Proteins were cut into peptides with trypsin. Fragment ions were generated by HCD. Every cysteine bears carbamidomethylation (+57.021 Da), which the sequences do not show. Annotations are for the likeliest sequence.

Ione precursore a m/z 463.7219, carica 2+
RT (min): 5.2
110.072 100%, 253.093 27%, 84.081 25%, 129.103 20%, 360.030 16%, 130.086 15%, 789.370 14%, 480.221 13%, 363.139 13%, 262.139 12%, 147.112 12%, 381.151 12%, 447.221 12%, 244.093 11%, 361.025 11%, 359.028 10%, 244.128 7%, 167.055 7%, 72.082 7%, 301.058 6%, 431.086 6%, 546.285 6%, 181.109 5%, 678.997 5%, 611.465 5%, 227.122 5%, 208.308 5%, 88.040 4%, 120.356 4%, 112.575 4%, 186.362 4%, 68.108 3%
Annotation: 147.112 = y1 +K | 262.139 = y2 +D | 447.221 = y4 +AN | 546.285 = y5 +V | 789.370 = y7 +DQ | 253.093 = b2 +HD | 381.151 = b3 +Q | 480.221 = b4 +V | 129.103 = y1-H2O | 130.086 = y1-NH3 | 244.128 = y2-H2O | 363.139 = b3-H2O | 244.093 = int(DQ) | 72.082 = immonium V | 84.081 = immonium K-NH3 | 88.040 = immonium D | 110.072 = immonium H
Best hit: HDQVANDK (firm, 99%)
Calculated monoisotopic mass: 925.4254 Da; Precursor error: +4.2 ppm; Backbone bonds with an ion: 6 of 7